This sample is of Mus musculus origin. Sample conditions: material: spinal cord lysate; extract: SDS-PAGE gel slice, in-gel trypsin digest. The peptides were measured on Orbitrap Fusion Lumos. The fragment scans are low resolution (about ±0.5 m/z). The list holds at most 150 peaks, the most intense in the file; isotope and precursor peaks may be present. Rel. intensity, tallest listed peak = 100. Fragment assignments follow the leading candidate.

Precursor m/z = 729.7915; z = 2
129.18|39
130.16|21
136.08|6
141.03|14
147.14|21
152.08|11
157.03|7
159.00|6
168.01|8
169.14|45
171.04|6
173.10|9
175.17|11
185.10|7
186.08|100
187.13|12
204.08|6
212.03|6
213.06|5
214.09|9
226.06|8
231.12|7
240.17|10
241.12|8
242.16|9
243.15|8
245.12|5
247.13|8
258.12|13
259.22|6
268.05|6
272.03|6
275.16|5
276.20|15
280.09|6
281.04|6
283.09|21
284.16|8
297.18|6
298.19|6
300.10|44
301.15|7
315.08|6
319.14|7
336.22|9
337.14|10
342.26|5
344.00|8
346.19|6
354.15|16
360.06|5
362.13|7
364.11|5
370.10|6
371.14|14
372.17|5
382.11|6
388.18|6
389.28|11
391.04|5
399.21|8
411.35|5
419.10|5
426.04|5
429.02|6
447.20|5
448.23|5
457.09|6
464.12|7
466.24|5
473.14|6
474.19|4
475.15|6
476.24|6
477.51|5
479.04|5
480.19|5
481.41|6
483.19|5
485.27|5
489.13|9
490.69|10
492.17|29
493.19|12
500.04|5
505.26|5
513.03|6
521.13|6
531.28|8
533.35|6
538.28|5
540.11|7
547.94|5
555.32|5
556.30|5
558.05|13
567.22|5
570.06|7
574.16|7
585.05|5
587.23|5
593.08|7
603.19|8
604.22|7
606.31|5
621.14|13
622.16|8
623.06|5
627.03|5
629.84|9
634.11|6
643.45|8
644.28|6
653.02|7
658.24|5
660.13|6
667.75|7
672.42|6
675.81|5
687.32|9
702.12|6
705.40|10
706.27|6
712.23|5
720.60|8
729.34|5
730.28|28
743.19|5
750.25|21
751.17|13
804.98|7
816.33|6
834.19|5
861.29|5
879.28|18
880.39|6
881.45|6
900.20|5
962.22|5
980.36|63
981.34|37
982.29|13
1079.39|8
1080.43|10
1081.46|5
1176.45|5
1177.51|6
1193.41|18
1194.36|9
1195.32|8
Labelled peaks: 186.08 (b2), 169.14 (b2-NH3), 300.10 (b3), 129.18 (y1-H2O), 492.17 (y4), 147.14 (y1), 750.25 (y6), 283.09 (b3-NH3), 879.28 (y7), 276.20 (y2), 371.14 (a4 or y3-H2O), 621.14 (y5), 258.12 (y2-H2O), 751.17 (y6 M+1), 493.19 (y4 M+1), 389.28 (y3), 399.21 (b4), 168.01 (b2-H2O), 603.19 (y5-H2O), 272.03 (a3), 880.39 (y7 M+1), 382.11 (b4-NH3), 475.15 (y4-NH3), 861.29 (y7-H2O)
Interpretation: GQNVT(+79.97)EEECLEK - 0.99
PTMs: phosphorylation on T5; Theoretical neutral mass: 1457.5745 Da; Matched intensity: 33%; Bonds covered: 10 of 11; From protein: Glycolipid transfer protein (Gltp, Q9JL62); Position in protein: 168-179; Taxon: Mus musculus; Neutral mass: 1457.568 Da; Order taken from the database: G1-Q2